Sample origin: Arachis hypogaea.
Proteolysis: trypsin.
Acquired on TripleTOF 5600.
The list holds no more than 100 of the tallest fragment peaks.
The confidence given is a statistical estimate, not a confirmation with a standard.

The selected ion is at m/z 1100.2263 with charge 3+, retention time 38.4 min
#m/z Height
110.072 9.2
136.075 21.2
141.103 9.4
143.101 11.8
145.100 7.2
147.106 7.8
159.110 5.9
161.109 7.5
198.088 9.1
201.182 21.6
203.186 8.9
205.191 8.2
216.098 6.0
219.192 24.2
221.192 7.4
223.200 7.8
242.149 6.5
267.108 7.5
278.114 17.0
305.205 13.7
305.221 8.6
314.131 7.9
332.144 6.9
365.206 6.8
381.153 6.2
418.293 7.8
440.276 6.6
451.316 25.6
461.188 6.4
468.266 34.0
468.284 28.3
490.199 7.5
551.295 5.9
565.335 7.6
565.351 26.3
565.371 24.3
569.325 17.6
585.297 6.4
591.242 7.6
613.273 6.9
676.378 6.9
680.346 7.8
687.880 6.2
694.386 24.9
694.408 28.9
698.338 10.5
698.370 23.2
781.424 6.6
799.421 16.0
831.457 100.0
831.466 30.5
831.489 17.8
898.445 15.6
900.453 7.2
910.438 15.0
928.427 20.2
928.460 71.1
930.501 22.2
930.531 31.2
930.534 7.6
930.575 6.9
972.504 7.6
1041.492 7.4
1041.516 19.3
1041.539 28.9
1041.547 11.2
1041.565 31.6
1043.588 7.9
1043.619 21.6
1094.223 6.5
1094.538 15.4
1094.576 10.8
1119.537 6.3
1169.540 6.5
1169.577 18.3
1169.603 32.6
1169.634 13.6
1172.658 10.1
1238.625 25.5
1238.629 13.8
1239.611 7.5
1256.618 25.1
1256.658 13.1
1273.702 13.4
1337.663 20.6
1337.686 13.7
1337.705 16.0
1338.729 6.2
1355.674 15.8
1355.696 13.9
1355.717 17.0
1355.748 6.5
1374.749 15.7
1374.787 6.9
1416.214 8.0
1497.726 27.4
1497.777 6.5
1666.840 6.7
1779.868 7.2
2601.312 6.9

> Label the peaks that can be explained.
y1 451.316
y2 565.351
y3 694.408
y4 831.466
y5 930.531
y6 1043.619
y7 1172.658
y8 1273.702
y9 1374.749
y9^2 687.880
y11 1666.840
y13^2 972.504
y19 2601.312
y21^2 1416.214
b1 468.284
b2 569.325
b3 698.370
b4 799.421
b5 928.460
b6 1041.539
b7 1169.603
b8 1256.618
b9 1355.696
y8-NH3 1256.658
b3-H2O 680.346
b5-H2O 910.438
b8-H2O 1238.625
b8-NH3 1239.611
b9-H2O 1337.686
a1 440.276
precursor-H2O^3 1094.223
precursor-NH3^3 1094.538
internal QS-H2O 198.088
internal QS 216.098
internal IQ 242.149
internal HE 267.108
internal YN 278.114
internal TET 332.144
internal HEN 381.153
internal TETE 461.188
imm(H) 110.072
imm(Y) 136.075

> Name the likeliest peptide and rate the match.
#1 [+304.2054]-YTETEIQSVYNYETTELVHENK[+304.2054] 99%

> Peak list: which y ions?
y1, y2, y3, y4, y5, y6, y7, y8, y9, y11, y13, y19 and y21.

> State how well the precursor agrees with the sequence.
Using the theoretical m/z of 1100.2240, one obtains an error of +2.1 ppm.

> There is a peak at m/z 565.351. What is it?
Identity of m/z 565.351: y2 - the last 2 residues (NK), charge 1+.

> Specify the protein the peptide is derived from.
inositol-3-phosphate synthase (Ahy_A03g011898, A0A444ZX63), residues 15 to 36.